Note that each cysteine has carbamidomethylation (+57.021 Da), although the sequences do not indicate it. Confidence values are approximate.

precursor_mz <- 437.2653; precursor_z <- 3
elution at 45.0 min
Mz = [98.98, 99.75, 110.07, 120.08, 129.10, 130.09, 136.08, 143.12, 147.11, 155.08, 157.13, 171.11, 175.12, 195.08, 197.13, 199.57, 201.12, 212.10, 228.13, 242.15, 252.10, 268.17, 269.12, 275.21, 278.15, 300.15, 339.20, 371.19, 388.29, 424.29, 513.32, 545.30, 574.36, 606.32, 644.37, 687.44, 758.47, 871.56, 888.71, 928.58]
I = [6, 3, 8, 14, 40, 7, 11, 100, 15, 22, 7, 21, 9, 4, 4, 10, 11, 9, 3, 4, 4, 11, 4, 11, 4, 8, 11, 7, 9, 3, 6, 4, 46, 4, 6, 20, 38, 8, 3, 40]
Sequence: GLNPGLAIGEIKK
Probability correct: 0.99
Mods: none | Calculated monoisotopic mass: 1308.7765 Da | Mass error: -1.9 ppm | Cleavages seen: 10 of 12 | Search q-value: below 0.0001 | Protein: Succinate dehydrogenase [ubiquinone] iron-sulfur subunit, mitochondrial (A0A5K4EI03) | Residues whose order the peaks leave open: G1-L2, G9-E10
Labelled peaks: 147.11 [y1] | 275.21 [y2] | 388.29 [y3] | 574.36 [y5] | 687.44 [y6] | 758.47 [y7] | 871.56 [y8] | 928.58 [y9] | 513.32 [y10(2+)] | 171.11 [b2] | 129.10 [y1-H2O] | 130.09 [y1-NH3] | 606.32 [b7-NH3] | 143.12 [a2] | 155.08 [int PG] | 212.10 [int NP] | 228.13 [int LN] | 242.15 [int GLA] | 268.17 [int PGL] | 269.12 [int NPG] | 300.15 [int IGE] | 339.20 [int PGLA] | 371.19 [int AIGE]

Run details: Organism of origin: Schistosoma mansoni. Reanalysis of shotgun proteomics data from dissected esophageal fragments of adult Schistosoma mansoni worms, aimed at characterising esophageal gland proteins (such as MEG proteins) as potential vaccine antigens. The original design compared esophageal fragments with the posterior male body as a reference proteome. Experimental condition: material: esophageal fragment of adult worm; time: adult, 45 days after mouse infection. Protein cleavage by trypsin. The experiment used Q Exactive HF as its mass spectrometer.